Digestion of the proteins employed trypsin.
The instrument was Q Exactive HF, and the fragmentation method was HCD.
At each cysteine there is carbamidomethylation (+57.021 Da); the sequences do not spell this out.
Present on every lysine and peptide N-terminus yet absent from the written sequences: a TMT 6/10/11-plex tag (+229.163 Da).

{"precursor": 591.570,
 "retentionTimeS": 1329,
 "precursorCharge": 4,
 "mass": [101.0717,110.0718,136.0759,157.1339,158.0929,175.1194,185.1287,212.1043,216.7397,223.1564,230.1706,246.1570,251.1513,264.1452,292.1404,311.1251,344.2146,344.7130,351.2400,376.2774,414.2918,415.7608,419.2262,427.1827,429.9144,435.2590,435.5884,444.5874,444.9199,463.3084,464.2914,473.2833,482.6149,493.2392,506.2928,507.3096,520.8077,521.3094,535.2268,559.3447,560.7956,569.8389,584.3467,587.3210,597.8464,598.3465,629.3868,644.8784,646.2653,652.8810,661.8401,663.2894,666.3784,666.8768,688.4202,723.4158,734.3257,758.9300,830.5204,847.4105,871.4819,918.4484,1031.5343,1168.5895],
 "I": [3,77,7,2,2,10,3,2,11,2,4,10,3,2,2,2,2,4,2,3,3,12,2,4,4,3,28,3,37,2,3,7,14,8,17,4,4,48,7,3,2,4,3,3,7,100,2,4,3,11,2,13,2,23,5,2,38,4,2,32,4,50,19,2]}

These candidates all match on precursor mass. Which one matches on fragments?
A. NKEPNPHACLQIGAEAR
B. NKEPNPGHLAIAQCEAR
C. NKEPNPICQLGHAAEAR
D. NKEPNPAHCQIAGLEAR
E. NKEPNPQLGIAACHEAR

B: NKEPNPGHLAIAQCEAR.

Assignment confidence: high
Marked peaks:
  175.1194 y1
  246.1570 y2
  535.2268 y4
  663.2894 y5
  734.3257 y6
  847.4105 y7
  918.4484 y8
  1031.5343 y9
  1168.5895 y10
  661.8401 y12^2+
  344.2146 b1
  351.2400 b2^2+
  830.5204 b3
  415.7608 b3^2+
  464.2914 b4^2+
  521.3094 b5^2+
  569.8389 b6^2+
  598.3465 b7^2+
  666.8768 b8^2+
  444.9199 b8^3+
  723.4158 b9^2+
  482.6149 b9^3+
  758.9300 b10^2+
  506.2928 b10^3+
  158.0929 y1-NH3
  646.2653 y5-NH3
  587.3210 parent-NH3^4+
  157.1339 int. LA-CO
  185.1287 int. LA
  212.1043 int. PN
  223.1564 int. HL-CO
  251.1513 int. HL
  292.1404 int. PGH
  101.0717 imm. Q
  110.0718 imm. H
  230.1706 whole tag